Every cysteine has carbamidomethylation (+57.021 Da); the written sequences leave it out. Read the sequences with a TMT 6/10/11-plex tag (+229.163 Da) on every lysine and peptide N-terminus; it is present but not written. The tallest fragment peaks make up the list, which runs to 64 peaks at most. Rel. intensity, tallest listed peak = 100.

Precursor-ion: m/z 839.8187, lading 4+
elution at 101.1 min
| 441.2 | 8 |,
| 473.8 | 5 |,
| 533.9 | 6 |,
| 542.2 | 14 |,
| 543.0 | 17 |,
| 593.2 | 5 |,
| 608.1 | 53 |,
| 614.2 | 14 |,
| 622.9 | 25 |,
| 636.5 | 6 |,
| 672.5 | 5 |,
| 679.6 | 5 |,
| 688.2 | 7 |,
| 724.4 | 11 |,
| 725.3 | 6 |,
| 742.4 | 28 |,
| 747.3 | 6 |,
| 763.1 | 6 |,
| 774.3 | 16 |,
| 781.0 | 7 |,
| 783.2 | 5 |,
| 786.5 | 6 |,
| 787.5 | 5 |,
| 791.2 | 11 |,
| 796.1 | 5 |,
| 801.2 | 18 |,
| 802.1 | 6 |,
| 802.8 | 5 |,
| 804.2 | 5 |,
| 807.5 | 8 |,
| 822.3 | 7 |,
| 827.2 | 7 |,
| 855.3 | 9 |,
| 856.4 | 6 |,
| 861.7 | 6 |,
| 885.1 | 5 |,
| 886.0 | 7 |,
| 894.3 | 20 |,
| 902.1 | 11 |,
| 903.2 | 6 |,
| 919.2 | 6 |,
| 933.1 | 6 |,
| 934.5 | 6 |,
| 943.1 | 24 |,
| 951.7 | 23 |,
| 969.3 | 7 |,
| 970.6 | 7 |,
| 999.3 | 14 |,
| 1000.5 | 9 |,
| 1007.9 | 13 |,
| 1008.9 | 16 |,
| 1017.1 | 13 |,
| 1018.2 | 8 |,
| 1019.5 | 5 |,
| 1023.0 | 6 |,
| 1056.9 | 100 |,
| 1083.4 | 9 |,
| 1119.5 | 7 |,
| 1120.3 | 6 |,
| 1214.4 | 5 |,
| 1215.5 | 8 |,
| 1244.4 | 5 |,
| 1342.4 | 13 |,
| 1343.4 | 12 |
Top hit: FSEMMNNMGGDEDVDLPEVDGADDDS[+79.9663]QD
How sure: highly likely, 90%
Could also be: none
PTMs: phosphorylation on S26
Elemental formula: C128[13C]4H200N32[15N]O61PS3
Precursor error: -3.3 ppm
Protein: Prostaglandin E synthase 3 (PTGES3, Q15185)
Position in protein: 123-150
Species: Homo sapiens
Measured neutral mass: 3355.246 Da
Termini: one end was not made by the enzyme
Residues whose order the peaks leave open: F1-E3, G9-V14, E18-V19, G21-A22, D23-D28
Assignments: 774.3 -> y6 | 902.1 -> y8 | 1017.1 -> y9 | 1342.4 -> y12 | 593.2 -> b3 | 724.4 -> b4 | 855.3 -> b5 | 969.3 -> b6 | 1083.4 -> b7 | 542.2 -> b7++ | 1214.4 -> b8 | 608.1 -> b8++ | 894.3 -> b14++ | 951.7 -> b15++ | 1007.9 -> b16++ | 1056.9 -> b17++ | 827.2 -> y7-H2O | 804.2 -> y8-H3PO4 | 919.2 -> y9-H3PO4 | 1244.4 -> y12-H3PO4 | 725.3 -> b4 iso1 | 856.4 -> b5 iso1 | 903.2 -> y8 iso1 | 1343.4 -> y12 iso1

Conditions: Derived from Homo sapiens. Recorded for this sample: strain: HEK293T; material: cells; extract: phosphopeptide enrichment (Fe-NTA); fraction: 4. Cleaved with trypsin. Fragmentation by CID; spectra measured on Orbitrap Fusion Lumos. Fragment m/z values are accurate only to about 0.5.